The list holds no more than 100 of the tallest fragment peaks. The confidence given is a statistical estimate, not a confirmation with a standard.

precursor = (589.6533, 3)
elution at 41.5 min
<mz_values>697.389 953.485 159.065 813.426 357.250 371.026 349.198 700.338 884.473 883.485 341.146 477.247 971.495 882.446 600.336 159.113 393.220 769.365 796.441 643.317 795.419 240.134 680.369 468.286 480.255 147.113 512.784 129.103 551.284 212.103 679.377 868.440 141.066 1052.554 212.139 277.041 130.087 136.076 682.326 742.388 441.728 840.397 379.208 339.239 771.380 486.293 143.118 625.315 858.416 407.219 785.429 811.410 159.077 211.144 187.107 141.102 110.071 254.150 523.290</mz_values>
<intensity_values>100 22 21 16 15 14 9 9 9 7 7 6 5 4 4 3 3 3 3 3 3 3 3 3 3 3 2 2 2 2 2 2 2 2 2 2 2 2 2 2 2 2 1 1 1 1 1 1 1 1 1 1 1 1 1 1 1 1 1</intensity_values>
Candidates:
  AAVHTYGIASVPNQ[+0.9840]PLK [0.90]
  AAVHTYGIASVPN[+0.9840]QPLK [0.10]
Positional isomers that this scan does not fully resolve.
Precursor error: +1.0 ppm; Matched intensity: 78%; Bonds covered: 12 of 16; Protein's organism: Homo sapiens; Precursor neutral mass: 1765.938 Da
Assigned peaks (top candidate): 147.113 -> y1+, 357.250 -> y3+, 486.293 -> y4+, 600.336 -> y5+, 697.389 -> y6+, 349.198 -> y6++, 883.485 -> y8+, 379.208 -> b4+, 480.255 -> b5+, 643.317 -> b6+, 700.338 -> b7+, 813.426 -> b8+, 407.219 -> b8++, 884.473 -> b9+, 971.495 -> b10+, 129.103 -> y1-H2O+, 130.087 -> y1-NH3+, 339.239 -> y3-H2O+, 468.286 -> y4-H2O+, 680.369 -> y6-NH3+, 625.315 -> b6-H2O+, 682.326 -> b7-H2O+, 795.419 -> b8-H2O+, 953.485 -> b10-H2O+, 477.247 -> b10-H2O++, 1052.554 -> b11-H2O+, 785.429 -> a8+, 141.066 -> internal-AS-H2O, 159.077 -> internal-AS, 159.113 -> internal-SV-CO, 187.107 -> internal-SV, 211.144 -> internal-PL, 212.103 -> internal-PN, 341.146 -> internal-PNQ[+0.9840], 551.284 -> internal-PNQ[+0.9840]PL, 110.071 -> Imm-H, 136.076 -> Imm-Y

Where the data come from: This sample is of Homo sapiens origin. For digestion, trypsin was used. Acquired with HCD fragmentation.